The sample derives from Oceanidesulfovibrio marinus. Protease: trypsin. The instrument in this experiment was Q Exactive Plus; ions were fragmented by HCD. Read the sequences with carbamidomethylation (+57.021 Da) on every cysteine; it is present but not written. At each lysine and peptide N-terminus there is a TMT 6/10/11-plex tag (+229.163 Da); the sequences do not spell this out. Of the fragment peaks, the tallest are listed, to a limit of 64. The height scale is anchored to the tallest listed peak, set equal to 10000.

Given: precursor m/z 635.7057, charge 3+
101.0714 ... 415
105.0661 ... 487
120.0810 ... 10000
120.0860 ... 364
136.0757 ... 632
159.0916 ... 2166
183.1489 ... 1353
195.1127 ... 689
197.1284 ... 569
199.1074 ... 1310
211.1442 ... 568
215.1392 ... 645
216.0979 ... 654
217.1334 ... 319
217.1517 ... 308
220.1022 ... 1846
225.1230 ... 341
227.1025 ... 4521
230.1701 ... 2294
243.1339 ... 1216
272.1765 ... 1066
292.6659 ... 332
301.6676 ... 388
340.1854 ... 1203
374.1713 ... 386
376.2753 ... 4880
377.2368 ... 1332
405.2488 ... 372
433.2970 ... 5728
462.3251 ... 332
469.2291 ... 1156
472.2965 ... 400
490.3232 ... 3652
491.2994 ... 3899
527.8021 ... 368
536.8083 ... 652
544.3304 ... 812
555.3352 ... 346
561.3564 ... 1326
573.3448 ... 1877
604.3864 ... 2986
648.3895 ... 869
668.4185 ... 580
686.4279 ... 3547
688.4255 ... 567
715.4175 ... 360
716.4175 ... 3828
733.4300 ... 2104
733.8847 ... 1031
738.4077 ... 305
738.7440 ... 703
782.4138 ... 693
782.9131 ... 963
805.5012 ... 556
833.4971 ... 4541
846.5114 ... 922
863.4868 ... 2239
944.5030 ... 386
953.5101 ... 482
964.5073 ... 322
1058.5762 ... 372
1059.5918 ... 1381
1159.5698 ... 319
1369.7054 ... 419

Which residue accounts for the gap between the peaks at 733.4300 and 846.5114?
Between the peaks lies a gap of 113.0814, matching leucine or isoleucine (L/I), for which the residue mass is 113.0841.

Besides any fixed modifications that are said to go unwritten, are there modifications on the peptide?
None to report.

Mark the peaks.
y1: 376.2753
y2: 491.2994
y3: 604.3864
y4: 733.4300
y5: 846.5114
y7²⁺: 536.8083
b2: 472.2965
b3: 573.3448
b4: 686.4279
b5: 833.4971
b7: 1059.5918
y4-H2O: 715.4175
y7-H2O²⁺: 527.8021
b3-H2O: 555.3352
b4-H2O: 668.4185
a5: 805.5012
internal LT-H2O: 197.1284
internal PE-CO: 199.1074
internal LT: 215.1392
internal EL-H2O: 225.1230
internal PE: 227.1025
internal EL: 243.1339
internal PEL: 340.1854
internal FPE: 374.1713
internal PELE: 469.2291
imm. F: 120.0810
cleaved tag: 230.1701

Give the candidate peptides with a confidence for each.
ELTIFPELEIDK [almost certain, 99%]